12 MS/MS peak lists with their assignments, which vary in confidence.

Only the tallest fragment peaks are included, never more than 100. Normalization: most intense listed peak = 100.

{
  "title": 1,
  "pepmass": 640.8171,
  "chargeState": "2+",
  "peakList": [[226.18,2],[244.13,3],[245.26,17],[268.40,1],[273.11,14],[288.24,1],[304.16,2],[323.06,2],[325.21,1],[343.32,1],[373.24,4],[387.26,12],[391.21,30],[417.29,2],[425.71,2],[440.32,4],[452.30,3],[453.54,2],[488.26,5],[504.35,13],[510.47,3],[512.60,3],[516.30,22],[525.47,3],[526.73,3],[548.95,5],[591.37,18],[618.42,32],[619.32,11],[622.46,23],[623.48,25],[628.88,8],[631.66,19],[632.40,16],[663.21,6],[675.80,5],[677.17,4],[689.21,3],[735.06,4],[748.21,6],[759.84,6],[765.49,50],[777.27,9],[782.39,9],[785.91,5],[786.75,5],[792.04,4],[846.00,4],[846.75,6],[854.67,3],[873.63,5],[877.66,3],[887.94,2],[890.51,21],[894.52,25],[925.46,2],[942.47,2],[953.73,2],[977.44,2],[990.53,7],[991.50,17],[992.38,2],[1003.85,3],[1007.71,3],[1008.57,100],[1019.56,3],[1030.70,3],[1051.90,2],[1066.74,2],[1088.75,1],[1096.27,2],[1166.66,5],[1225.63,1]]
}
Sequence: [Delta:H(2)C(2)]-VFNEFNISER (medium)
Peak labels: 1008.57 (y8); 765.49 (y6); 618.42 (y5); 391.21 (y3); 894.52 (y7); 516.30 (b4); 890.51 (b7); 631.66 (prec-H2O(2+)); 991.50 (y8-NH3); 245.26 (a2); 273.11 (b2); 504.35 (y4); 387.26 (b3); 619.32 (y5+i); 777.27 (b6); 990.53 (y8-H2O); 488.26 (a4); 373.24 (y3-H2O); 992.38 (y8-NH3+i); 977.44 (b8)

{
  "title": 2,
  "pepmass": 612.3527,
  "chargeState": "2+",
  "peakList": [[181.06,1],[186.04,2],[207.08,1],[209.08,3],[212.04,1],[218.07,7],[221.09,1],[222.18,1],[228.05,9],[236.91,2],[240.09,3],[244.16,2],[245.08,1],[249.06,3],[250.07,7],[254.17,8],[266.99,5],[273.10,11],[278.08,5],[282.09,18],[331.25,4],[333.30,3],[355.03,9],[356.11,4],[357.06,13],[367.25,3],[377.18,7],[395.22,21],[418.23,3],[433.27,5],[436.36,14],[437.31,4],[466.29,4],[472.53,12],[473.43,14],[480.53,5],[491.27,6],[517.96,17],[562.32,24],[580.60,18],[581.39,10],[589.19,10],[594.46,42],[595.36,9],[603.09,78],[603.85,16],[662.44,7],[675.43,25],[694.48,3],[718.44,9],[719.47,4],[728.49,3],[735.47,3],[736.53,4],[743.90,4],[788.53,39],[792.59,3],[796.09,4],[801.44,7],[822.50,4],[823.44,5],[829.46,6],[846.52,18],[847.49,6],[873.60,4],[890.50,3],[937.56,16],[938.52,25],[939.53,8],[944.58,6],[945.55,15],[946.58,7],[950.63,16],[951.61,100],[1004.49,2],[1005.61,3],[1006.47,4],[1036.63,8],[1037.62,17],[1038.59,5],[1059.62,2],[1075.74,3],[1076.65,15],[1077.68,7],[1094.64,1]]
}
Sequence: [Carbamidomethyl]-SKYLIATTAAK (medium)
Peak labels: 951.61 (y9); 603.09 (prec-H2O(2+)); 788.53 (y8); 675.43 (y7); 562.32 (y6); 436.36 (b3); 273.10 (b2); 662.44 (b5); 218.07 (y2); 491.27 (y5); 437.31 (b3+i); 418.23 (b3-H2O); 1059.62 (b10-H2O)

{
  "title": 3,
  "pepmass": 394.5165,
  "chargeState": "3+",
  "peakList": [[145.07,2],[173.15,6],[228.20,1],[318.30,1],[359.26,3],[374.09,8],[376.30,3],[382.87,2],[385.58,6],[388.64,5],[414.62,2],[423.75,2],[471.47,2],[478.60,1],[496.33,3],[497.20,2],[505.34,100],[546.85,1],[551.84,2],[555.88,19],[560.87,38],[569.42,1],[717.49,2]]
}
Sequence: ATYEFDHYK[Label:13C(6)15N(2)] (high)
Peak labels: 505.34 (y7(2+)); 555.88 (y8(2+)); 173.15 (b2); 388.64 (prec-H2O(3+)); 496.33 (y7-H2O(2+)); 359.26 (y5(2+)); 145.07 (a2); 717.49 (y5)

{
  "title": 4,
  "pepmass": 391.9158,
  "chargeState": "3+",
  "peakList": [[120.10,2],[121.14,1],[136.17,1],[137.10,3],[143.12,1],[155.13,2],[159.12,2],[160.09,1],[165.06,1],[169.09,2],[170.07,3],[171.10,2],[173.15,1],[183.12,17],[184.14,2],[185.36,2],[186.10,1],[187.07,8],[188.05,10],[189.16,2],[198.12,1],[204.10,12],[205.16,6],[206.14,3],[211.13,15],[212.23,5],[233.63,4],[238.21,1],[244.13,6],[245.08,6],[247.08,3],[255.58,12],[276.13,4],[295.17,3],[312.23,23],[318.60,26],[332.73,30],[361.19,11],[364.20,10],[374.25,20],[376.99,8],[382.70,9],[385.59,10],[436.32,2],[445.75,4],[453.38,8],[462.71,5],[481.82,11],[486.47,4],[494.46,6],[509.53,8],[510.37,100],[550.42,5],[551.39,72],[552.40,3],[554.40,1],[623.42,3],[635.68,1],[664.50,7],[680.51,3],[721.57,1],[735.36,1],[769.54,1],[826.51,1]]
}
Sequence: K[Label:13C(6)15N(2)]LPFGIGQIGK[Label:13C(6)15N(2)] (high)
Peak labels: 510.37 (y5 or b10(2+)); 551.39 (b5); 332.73 (b6(2+)); 312.23 (y6(2+)); 255.58 (y5(2+)); 361.19 (b7(2+)); 481.82 (b9(2+)); 453.38 (y4); 664.50 (b6); 494.46 (b4); 680.51 (y7); 552.40 (b5+i); 623.42 (y6); 436.32 (y4-NH3); 120.10 (immonium F); 155.13 (y1)

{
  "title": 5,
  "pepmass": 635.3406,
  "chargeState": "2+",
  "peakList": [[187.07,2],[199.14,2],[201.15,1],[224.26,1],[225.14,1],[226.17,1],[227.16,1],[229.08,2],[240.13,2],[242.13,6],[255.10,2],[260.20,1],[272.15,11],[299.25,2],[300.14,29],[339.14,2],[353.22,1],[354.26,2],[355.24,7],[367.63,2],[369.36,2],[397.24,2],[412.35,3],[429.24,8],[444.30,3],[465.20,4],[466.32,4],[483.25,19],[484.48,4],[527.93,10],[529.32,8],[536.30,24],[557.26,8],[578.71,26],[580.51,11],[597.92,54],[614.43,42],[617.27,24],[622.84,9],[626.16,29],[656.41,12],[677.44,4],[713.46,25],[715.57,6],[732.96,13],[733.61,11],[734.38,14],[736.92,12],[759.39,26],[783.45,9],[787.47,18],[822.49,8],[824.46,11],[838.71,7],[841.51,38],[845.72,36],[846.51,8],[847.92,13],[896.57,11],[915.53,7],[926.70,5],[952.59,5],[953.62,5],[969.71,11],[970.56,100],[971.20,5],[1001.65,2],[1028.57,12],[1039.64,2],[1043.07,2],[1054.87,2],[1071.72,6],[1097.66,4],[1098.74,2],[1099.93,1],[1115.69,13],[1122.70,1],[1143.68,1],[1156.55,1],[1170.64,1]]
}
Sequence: LWEQVMQLSK[Label:13C(6)15N(2)] (high)
Peak labels: 970.56 (y8); 614.43 (y5); 841.51 (y7); 300.14 (b2); 759.39 (a6); 713.46 (y6); 483.25 (y4); 787.47 (b6); 1115.69 (b9); 656.41 (b5); 1028.57 (b8); 272.15 (a2); 824.46 (y7-NH3); 429.24 (b3); 529.32 (a4); 557.26 (b4); 355.24 (y3); 915.53 (b7); 242.13 (y2); 953.62 (y8-NH3); 952.59 (y8-H2O); 1097.66 (b9-H2O); 1098.74 (b9-H2O+i)

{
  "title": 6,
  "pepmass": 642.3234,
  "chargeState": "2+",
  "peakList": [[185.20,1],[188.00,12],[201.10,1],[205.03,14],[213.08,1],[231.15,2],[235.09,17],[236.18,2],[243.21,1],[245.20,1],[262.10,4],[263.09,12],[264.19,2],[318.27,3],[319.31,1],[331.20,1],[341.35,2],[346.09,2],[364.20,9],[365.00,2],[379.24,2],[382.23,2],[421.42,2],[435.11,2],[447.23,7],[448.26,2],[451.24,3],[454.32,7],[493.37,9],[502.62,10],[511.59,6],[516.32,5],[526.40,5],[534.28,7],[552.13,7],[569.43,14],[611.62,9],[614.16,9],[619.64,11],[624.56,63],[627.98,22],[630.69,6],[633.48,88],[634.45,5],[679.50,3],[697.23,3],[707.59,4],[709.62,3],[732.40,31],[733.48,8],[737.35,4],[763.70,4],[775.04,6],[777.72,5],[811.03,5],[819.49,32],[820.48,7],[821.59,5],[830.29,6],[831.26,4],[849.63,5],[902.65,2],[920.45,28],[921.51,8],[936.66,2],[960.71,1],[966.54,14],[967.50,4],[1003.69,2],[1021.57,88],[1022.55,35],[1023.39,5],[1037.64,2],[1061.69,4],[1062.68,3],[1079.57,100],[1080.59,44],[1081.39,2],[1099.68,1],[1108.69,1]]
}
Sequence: YVTTSYDK[Label:13C(6)15N(2)]LW (high)
Peak labels: 1079.57 (b9); 633.48 (prec-H2O(2+)); 1021.57 (y8); 1080.59 (b9+i); 1022.55 (y8+i); 819.49 (y6); 732.40 (y5); 920.45 (y7); 235.09 (a2); 966.54 (b8); 205.03 (y1); 569.43 (y4); 263.09 (b2); 364.20 (b3); 921.51 (y7+i); 733.48 (y5+i); 820.48 (y6+i); 534.28 (b5-H2O); 447.23 (b4-H2O); 454.32 (y3); 830.29 (b7); 967.50 (b8+i); 1061.69 (b9-H2O); 318.27 (y2); 365.00 (b3+i)

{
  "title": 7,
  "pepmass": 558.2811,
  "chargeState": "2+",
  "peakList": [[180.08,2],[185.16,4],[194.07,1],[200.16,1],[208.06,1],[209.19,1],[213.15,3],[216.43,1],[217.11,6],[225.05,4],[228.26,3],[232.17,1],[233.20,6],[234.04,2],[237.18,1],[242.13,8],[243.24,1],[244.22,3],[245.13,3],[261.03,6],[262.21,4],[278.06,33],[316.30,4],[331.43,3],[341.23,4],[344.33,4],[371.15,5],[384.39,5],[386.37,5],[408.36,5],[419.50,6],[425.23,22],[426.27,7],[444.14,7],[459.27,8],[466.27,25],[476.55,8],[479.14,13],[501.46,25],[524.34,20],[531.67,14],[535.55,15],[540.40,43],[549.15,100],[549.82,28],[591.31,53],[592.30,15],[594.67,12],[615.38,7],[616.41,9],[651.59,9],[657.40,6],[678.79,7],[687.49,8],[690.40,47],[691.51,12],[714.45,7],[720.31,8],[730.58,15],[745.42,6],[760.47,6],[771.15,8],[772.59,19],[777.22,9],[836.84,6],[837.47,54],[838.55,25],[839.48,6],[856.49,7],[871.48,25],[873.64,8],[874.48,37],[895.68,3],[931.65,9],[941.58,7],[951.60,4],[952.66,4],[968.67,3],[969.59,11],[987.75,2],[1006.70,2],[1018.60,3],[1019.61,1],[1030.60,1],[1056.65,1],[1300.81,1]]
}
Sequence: PFVDEHLMK (fairly high)
Termini: one end was not made by the enzyme
Peak labels: 549.15 (prec-H2O(2+)); 278.06 (y2); 871.48 (y7); 772.59 (y6); 969.59 (b8); 459.27 (b4); 941.58 (a8); 657.40 (y5); 217.11 (a2); 344.33 (b3); 951.60 (b8-H2O); 316.30 (a3); 1018.60 (y8); 1019.61 (y8+i)

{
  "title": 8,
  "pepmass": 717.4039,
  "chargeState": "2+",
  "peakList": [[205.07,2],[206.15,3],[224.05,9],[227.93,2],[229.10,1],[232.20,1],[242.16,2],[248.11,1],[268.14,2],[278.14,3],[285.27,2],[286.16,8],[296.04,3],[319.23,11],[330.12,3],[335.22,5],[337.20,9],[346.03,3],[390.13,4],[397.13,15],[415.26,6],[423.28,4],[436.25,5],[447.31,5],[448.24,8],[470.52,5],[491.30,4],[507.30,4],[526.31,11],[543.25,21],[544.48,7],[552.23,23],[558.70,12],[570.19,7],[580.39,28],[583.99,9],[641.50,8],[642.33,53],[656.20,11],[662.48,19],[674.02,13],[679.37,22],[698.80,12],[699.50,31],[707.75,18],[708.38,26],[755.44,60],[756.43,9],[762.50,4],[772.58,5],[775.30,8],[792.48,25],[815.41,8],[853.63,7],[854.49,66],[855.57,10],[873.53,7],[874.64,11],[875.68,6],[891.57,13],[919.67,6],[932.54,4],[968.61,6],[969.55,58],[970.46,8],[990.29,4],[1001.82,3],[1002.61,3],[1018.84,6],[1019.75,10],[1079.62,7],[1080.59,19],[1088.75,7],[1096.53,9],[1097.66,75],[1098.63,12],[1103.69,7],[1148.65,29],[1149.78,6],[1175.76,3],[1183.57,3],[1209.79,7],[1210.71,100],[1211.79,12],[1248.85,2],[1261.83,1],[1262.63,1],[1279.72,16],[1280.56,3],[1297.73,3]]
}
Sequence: SK[Label:13C(6)15N(2)]LQDVIVQEMK[Label:13C(6)15N(2)] (high)
Peak labels: 1210.71 (y10); 1097.66 (y9); 854.49 (y7); 755.44 (y6); 969.55 (y8); 642.33 (y5); 1148.65 (b10); 580.39 (b5); 708.38 (prec-H2O(2+)); 792.48 (b7); 679.37 (b6); 543.25 (y4); 662.48 (b6-NH3); 1080.59 (y9-NH3); 1279.72 (b11); 397.13 (y3-H2O or b7(2+)); 674.02 (y11(2+)); 891.57 (b8); 1098.63 (y9+i); 1211.79 (y10+i); 526.31 (y4-NH3); 319.23 (b3-H2O); 855.57 (y7+i); 1019.75 (b9); 337.20 (b3); 224.05 (b2); 756.43 (y6+i); 448.24 (b4-NH3); 970.46 (y8+i); 286.16 (y2); 1079.62 (y9-H2O); 873.53 (b8-H2O); 1149.78 (b10+i); 415.26 (y3); 447.31 (b4-H2O); 1280.56 (b11+i); 206.15 (b2-H2O); 268.14 (y2-H2O)

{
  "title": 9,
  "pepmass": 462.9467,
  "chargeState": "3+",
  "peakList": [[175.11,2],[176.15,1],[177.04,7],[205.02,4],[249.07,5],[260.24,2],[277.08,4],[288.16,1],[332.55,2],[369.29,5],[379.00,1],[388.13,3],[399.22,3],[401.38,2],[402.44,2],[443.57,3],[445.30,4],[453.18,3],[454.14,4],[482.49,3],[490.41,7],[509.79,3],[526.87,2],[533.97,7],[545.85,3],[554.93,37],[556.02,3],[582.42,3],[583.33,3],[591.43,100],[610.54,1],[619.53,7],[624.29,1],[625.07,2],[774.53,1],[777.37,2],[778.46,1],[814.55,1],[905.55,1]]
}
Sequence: unassigned

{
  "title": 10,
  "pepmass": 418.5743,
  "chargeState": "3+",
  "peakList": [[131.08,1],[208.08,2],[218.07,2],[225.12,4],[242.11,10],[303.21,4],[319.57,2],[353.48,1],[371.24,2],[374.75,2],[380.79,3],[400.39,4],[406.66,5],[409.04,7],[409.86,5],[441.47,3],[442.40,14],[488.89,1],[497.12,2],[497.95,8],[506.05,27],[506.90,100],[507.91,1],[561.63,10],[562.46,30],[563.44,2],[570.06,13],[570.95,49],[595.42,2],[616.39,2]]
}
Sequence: unidentified

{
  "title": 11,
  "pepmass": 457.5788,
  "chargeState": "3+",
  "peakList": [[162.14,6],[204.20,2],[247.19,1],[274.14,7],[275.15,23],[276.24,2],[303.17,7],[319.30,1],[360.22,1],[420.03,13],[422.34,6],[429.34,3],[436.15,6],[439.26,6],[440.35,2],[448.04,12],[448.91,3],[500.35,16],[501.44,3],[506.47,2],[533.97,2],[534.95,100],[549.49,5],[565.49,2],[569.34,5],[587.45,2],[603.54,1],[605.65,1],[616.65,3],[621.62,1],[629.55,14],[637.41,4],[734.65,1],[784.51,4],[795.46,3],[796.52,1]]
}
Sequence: [Delta:H(2)C(2)]-IYGVQFHPEVR (medium)
Peak labels: 534.95 (y9(2+)); 275.15 (a2); 500.35 (y4); 448.04 (y7-H2O(2+)); 274.14 (y2); 303.17 (b2); 549.49 (b9(2+)); 569.34 (b5-H2O); 637.41 (y5); 784.51 (y6); 501.44 (y4+i); 616.65 (y10(2+)); 506.47 (y8(2+)); 587.45 (b5); 360.22 (b3)

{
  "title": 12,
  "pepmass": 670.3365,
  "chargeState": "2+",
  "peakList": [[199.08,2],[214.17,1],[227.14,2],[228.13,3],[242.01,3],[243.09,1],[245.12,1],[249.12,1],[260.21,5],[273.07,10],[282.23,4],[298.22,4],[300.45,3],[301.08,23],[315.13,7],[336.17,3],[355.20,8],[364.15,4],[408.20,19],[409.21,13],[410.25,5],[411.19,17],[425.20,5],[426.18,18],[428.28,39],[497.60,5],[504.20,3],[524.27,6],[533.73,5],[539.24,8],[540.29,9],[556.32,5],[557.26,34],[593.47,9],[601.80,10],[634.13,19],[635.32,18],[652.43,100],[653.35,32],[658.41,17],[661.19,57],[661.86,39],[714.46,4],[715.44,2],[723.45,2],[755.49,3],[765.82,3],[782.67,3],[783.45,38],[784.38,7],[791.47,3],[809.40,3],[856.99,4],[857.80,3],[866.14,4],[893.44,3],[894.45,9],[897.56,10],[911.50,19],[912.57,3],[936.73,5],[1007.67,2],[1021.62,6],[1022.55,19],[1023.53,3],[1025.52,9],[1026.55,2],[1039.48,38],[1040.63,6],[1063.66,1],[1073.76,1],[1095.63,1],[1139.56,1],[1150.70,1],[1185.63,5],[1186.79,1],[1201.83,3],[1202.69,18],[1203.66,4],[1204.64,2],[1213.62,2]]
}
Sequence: HYQQLINQC[Carbamidomethyl]K[Label:13C(6)15N(2)] (high)
Peak labels: 652.43 (b5-H2O); 661.19 (prec-H2O(2+)); 783.45 (y6); 1039.48 (y8); 557.26 (y4 or b4); 653.35 (b5-H2O+i); 301.08 (b2); 1022.55 (y8-NH3); 911.50 (y7); 1202.69 (y9); 426.18 (y3-NH3); 411.19 (b3-H2O); 273.07 (a2); 897.56 (b7); 601.80 (y9(2+)); 540.29 (y4-NH3 or b4-NH3); 1025.52 (b8); 894.45 (y7-NH3); 539.24 (b4-H2O or y4-H2O); 315.13 (y2); 784.38 (y6+i); 1040.63 (y8+i); 425.20 (y3-H2O); 298.22 (y2-NH3); 1203.66 (y9+i); 1023.53 (y8-NH3+i); 893.44 (y7-H2O); 755.49 (a6); 912.57 (y7+i); 1026.55 (b8+i)

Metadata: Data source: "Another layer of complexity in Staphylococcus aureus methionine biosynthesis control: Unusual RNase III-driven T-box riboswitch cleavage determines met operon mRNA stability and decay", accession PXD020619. The biological material was derived from Staphylococcus aureus subsp. aureus str. Newman. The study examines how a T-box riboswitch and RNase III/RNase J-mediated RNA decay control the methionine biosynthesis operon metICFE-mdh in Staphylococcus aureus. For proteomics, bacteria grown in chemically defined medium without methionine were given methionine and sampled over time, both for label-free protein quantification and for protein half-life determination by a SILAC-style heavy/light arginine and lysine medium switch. Enzyme used for proteolysis: trypsin. Fragment tolerance: 0.5 m/z.